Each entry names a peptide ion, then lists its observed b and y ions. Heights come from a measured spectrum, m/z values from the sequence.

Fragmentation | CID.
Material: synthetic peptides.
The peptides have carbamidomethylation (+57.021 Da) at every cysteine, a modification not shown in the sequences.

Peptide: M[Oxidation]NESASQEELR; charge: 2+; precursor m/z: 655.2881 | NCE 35
262.0856[25] [b2] 288.2030[16] [y2] 381.1931[1] [y6^2] 391.1282[39] [b3] 417.2456[19] [y3] 460.2276[8] [y8^2] 478.1602[16] [b4] 546.2882[33] [y4] 549.1973[23] [b5] 581.7704[5] [y10^2]
636.2294[4] [b6] 674.3468[24] [y5] 761.3788[79] [y6] 764.2880[7] [b7] 832.4159[55] [y7] 893.3306[8] [b8] 919.4479[100] [y8] 1022.3731[17] [b9] 1048.4906[36] [y9] 1135.4572[9] [b10]
1162.5334[7] [y10]

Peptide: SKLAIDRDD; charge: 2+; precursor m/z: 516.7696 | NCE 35
216.1343[31] [b2] 314.6869[2] [b6^2] 329.2183[22] [b3] 392.7374[5] [b7^2] 400.2554[29] [b4] 405.1729[24] [y3] 409.2061[2] [y7^2] 450.2509[35] [b8^2] 473.2536[12] [y8^2] 628.3665[8] [b6]
633.2839[35] [y5] 704.3210[85] [y6] 784.4676[2] [b7] 817.4050[100] [y7] 899.4945[2] [b8]

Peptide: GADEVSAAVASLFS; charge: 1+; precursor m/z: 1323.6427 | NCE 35
472.2038[2] [b5] 630.2729[3] [b7] 694.3770[2] [y7] 701.3101[11] [b8] 765.4141[2] [y8] 800.3785[29] [b9] 852.4462[3] [y9] 871.4156[31] [b10] 958.4476[17] [b11] 1071.5317[34] [b12]
1218.6001[100] [b13]

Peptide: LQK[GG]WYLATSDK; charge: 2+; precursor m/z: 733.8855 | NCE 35
242.1499[11] [b2] 261.1319[2] [y5^2] 262.1397[3] [y2] 349.1718[12] [y3] 399.2056[3] [y7^2] 450.2195[29] [y4] 473.7609[3] [b6^2] 484.2878[55] [b3] 492.2453[1] [y8^2] 521.2566[41] [y5]
559.8033[1] [b8^2] 603.3193[3] [b9^2] 613.3142[91] [y9^2] 634.3406[40] [y6] 660.8328[3] [b10^2] 670.3671[27] [b4] 677.3435[33] [y10^2] 797.4039[54] [y7] 833.4304[17] [b5] 946.5145[25] [b6]
983.4833[100] [y8] 1017.5516[21] [b7] 1118.5994[13] [b8] 1205.6313[4] [b9] 1225.6212[77] [y9] 1320.6583[7] [b10]

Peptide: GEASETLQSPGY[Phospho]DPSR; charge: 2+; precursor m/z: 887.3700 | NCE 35
359.2037[18] [y3] 474.2307[15] [y4] 543.7162[1] [y9^2] 575.2308[3] [b6] 600.2582[1] [y10^2] 688.3148[14] [b7] 715.3034[2] [y12^2] 717.2604[3] [y5] 758.8194[5] [y13^2] 774.2818[10] [y6]
794.3380[4] [y14^2] 816.3734[30] [b8] 871.3346[100] [y7] 903.4054[16] [b9] 958.3666[95] [y8] 1000.4582[1] [b10] 1057.4796[1] [b11] 1086.4252[2] [y9] 1199.5093[15] [y10] 1300.5569[27] [y11]
1415.5363[15] [b13] 1429.5995[1] [y12] 1599.6211[2] [b15]

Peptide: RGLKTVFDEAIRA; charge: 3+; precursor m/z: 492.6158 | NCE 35
214.1299[1] [b2] 228.1581[2] [b4^2] 246.1561[9] [y2] 278.6819[6] [b5^2] 327.2139[11] [b3] 328.2161[24] [b6^2] 337.6770[1] [y6^2] 359.2401[24] [y3] 401.7503[10] [b7^2] 411.2112[11] [y7^2]
430.2773[46] [y4] 455.3089[94] [b4] 459.2638[81] [b8^2] 460.7455[7] [y8^2] 523.7851[7] [b9^2] 556.3566[9] [b5] 559.3198[93] [y5] 575.3168[2] [y10^2] 615.8457[1] [b11^2] 655.4250[21] [b6]
660.3695[4] [y12^2] 674.3468[100] [y6] 693.8962[2] [b12^2] 802.4934[3] [b7] 821.4152[95] [y7] 917.5203[2] [b8] 920.4836[8] [y8] 1021.5313[3] [y9]

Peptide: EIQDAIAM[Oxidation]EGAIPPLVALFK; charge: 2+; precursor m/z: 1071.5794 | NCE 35
478.3024[2] [y4] 557.2566[1] [b5] 670.3406[2] [b6] 741.3777[1] [b7] 787.5076[1] [y7] 884.5604[100] [y8] 886.4868[1] [y17^2] 888.4131[3] [b8] 950.5161[1] [y18^2] 997.6445[9] [y9]
1007.0581[3] [y19^2] 1017.4557[5] [b9] 1125.7030[7] [y11] 1145.5143[12] [b11] 1254.7456[3] [y12] 1258.5984[67] [b12] 1401.7810[4] [y13] 1472.8181[8] [y14] 1664.8564[1] [b16]

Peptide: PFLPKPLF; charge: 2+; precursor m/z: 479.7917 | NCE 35
166.0863[8] [y1] 245.1284[69] [b2] 252.6627[3] [y4^2] 279.1703[2] [y2] 358.2125[49] [b3] 376.2231[14] [y3] 397.2522[17] [b7^2] 455.2653[1] [b4] 504.3181[4] [y4] 583.3602[3] [b5]
601.3708[100] [y5] 680.4130[1] [b6] 714.4549[59] [y6] 793.4971[11] [b7] 861.5233[9] [y7]

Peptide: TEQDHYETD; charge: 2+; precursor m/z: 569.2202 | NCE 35
231.0975[14] [b2] 235.0925[33] [y2] 359.1561[2] [b3] 364.1351[2] [y3] 387.6563[2] [b6^2] 452.1776[6] [b7^2] 454.1750[3] [y7^2] 474.1831[3] [b4] 502.7014[100] [b8^2] 518.6964[2] [y8^2]
527.1984[5] [y4] 611.2420[10] [b5] 664.2573[3] [y5] 774.3053[16] [b6] 779.2842[7] [y6] 903.3479[94] [b7] 907.3428[32] [y7] 1004.3956[16] [b8]